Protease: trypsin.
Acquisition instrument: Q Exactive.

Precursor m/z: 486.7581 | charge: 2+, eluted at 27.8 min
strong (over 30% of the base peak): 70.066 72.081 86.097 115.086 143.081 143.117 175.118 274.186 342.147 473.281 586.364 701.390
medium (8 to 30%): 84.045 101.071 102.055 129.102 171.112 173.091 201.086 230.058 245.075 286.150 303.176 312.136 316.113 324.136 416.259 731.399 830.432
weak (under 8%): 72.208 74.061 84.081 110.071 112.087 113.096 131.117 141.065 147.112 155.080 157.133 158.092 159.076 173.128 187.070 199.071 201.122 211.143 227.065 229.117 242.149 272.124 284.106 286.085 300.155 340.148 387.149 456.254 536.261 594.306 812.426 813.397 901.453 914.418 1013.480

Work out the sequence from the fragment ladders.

The precursor, m/z 486.7581 with charge state 2+, has neutral mass 971.502 Da.

y series read C-terminus first; origin at water plus a proton (19.018):
y1 175.118: +156.100 = R
y2 303.176: +128.058 = Q
y3 416.259: +113.083 = L/I
y4 473.281: +57.022 = G
y5 586.364: +113.083 = L/I
y6 701.390: +115.026 = D
y7 830.432: +129.042 = E
Step from the last y ion to MH+: 142.08 = a gap consistent with A + A

Beginning at a proton (1.007), read the b ions from the N-terminus:
b2 143.081: +142.074 = a gap consistent with A + A
b3 272.124: +129.043 = E
b4 387.149: +115.025 = D

These steps get as far as <gap 142.074>EDLGLQR, leaving the gaps open. L is written for L/I.

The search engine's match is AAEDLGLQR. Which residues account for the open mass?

142.074 Da is AA, whose residues add up to 142.074.
The peptide's calculated mass is 971.504 Da.

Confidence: 99%
Peaks accounted for: 84.045: E-H2O immonium, 86.097: L/I immonium, 101.071: Q immonium, 102.055: E immonium, 112.087: R-NH3 immonium, 115.086: a2, 143.081: b2, 143.117: LG-CO internal, 158.092: y1-NH3, 171.112: LG internal, 173.091: AE-CO internal, 175.118: y1, 201.086: AE internal, 201.122: DL-CO internal, 227.065: ED-H2O internal, 229.117: DL internal, 242.149: LQ internal, 245.075: ED internal, 272.124: b3, 286.150: y2-NH3, 303.176: y2, 316.113: AED internal, 387.149: b4, 416.259: y3, 456.254: y4-NH3, 473.281: y4, 586.364: y5, 701.390: y6, 812.426: y7-H2O, 830.432: y7